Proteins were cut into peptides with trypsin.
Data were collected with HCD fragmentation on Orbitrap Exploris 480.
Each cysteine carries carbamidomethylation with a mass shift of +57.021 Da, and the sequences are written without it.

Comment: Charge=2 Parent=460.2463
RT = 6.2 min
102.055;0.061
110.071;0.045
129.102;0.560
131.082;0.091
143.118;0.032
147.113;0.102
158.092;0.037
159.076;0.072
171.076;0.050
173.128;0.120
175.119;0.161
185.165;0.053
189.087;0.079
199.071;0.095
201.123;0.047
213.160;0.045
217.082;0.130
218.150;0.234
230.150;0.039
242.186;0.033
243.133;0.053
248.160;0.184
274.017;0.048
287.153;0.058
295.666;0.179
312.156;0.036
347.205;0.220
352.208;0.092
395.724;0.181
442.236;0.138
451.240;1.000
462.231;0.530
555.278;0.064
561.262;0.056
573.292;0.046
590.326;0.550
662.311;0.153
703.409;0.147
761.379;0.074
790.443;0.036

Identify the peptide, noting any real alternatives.
ESIKDTAR
Estimated confidence: 0.99

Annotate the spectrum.
175.119: y1, 347.205: y3, 462.231: y4, 590.326: y5, 295.666: y5^2+, 703.409: y6, 352.208: y6^2+, 790.443: y7, 395.724: y7^2+, 217.082: b2, 573.292: b5, 158.092: y1-17, 287.153: y5-17^2+, 199.071: b2-18, 312.156: b3-18, 555.278: b5-18, 102.055: a1, 189.087: a2, 451.240: p-18^2+, 173.128: internal-SI-28, 201.123: internal-SI, 242.186: internal-IK

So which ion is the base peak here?
m/z 451.240 is identified as p-18^2+, representing the whole peptide after loss of water.